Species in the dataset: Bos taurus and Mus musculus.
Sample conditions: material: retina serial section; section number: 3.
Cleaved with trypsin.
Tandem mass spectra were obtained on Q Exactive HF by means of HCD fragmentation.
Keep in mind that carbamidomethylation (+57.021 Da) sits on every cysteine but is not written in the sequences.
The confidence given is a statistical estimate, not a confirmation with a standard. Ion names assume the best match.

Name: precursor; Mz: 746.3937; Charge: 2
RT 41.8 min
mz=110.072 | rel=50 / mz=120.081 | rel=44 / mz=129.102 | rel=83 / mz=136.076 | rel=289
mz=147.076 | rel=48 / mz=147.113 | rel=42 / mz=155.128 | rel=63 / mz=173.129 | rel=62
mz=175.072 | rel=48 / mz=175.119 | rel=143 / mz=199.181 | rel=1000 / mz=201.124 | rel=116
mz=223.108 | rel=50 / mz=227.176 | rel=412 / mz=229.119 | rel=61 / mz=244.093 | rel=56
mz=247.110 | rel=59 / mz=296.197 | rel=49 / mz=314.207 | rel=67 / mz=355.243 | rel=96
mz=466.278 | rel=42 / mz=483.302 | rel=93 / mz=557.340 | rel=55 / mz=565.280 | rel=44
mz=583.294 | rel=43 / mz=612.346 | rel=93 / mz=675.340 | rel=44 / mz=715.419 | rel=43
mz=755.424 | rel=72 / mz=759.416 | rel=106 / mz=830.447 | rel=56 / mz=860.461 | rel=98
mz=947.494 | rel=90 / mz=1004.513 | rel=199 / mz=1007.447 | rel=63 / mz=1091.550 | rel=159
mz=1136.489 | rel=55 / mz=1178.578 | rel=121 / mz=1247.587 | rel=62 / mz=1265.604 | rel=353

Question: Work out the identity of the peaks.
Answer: a2 at 199.181 | b2 at 227.176 | y12 at 1265.604 | y9 at 1004.513 | y10 at 1091.550 | y11 at 1178.578 | internal LS at 201.124 | y6 at 759.416 | y7 at 860.461 | y3 at 355.243 | y4 at 483.302 | y5 at 612.346 | y8 at 947.494 | b3 at 314.207 | y1 at 155.128 | y12-H2O at 1247.587 | internal LS-CO at 173.129 | b3-H2O at 296.197 | internal SS at 175.072 | internal SS-CO at 147.076 | immonium F at 120.081 | y4-NH3 at 466.278

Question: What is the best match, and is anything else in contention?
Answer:
1. LLSSSGSTFEQSIK[Label:13C(6)15N(2)]: confident, 99%

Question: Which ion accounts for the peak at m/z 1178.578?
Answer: m/z 1178.578 is assigned as y11, that is, the last 11 residues (SSGSTFEQSIK), charge 1+.